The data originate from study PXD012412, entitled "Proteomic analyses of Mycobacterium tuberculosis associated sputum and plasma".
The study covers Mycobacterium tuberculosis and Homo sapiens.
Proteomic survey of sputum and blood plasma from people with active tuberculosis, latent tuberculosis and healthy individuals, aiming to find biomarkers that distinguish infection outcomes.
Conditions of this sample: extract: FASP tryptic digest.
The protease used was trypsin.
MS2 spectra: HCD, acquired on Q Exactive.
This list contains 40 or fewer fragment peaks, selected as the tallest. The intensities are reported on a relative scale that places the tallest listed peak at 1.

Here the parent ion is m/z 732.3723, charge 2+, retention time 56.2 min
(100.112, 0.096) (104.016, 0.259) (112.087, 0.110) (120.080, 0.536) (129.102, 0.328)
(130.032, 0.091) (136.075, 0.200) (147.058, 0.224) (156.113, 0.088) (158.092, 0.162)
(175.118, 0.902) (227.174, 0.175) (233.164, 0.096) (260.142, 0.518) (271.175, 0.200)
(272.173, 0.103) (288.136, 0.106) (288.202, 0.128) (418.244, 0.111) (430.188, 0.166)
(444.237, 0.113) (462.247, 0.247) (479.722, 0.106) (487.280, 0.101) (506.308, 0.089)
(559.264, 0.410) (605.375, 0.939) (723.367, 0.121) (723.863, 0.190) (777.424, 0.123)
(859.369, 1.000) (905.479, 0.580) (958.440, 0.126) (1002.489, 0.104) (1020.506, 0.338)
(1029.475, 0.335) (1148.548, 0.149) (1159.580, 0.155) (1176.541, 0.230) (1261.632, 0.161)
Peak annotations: [(175.118, "y1"), (288.202, "y2"), (506.308, "y4"), (605.375, "y5"), (777.424, "y7"), (905.479, "y9"), (1020.506, "y10"), (288.136, "b2"), (444.237, "b3"), (559.264, "b4"), (859.369, "b8"), (430.188, "b8++"), (958.440, "b9"), (479.722, "b9++"), (1029.475, "b10"), (1176.541, "b11"), (158.092, "y1-NH3"), (271.175, "y2-NH3"), (418.244, "y3-NH3"), (1002.489, "y10-H2O"), (1159.580, "y11-NH3"), (147.058, "a1"), (260.142, "a2"), (1148.548, "a11"), (723.367, "precursor-H2O++"), (723.863, "precursor-NH3++"), (112.087, "imm R-NH3"), (120.080, "imm F")]
Match: C[Propionamide]LRDGAGDVAFIR
Confidence in the match: 70%
Close rivals: none of these (30%)
Measured neutral mass: 1462.730 Da